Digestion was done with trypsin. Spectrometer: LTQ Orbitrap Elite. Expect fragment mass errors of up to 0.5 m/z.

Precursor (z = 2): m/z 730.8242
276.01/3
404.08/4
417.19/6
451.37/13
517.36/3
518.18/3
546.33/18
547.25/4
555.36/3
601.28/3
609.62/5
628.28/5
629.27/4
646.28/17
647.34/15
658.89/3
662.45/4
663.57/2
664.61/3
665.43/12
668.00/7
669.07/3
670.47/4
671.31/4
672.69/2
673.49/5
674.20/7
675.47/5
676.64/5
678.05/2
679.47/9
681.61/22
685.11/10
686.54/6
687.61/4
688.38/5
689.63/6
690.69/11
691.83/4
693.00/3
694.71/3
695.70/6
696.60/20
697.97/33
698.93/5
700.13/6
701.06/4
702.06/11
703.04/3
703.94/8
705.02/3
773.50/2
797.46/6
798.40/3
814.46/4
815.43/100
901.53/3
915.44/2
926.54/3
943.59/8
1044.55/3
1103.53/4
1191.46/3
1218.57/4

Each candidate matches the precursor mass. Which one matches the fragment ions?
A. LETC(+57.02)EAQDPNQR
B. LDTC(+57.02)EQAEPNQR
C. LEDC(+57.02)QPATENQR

C, that is, LEDC(+57.02)QPATENQR. b and y ions matched to peaks: 7 for A, 3 for B and 14 for C.

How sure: 0.99
Annotation: y3 +NQR = 417.19, y4 +E = 546.33, y5 +T = 647.34, y7 +PA = 815.43, y8 +Q = 943.59, y9 +C(+57.02) = 1103.53, y10 +D = 1218.57, b4 = 518.18, b5 +Q = 646.28, b7 +PA = 814.46, b8 +T = 915.44, b9 +E = 1044.55, y8-NH3 = 926.54, y11-H2O++ = 665.43, b5-H2O = 628.28, y4 13C = 547.25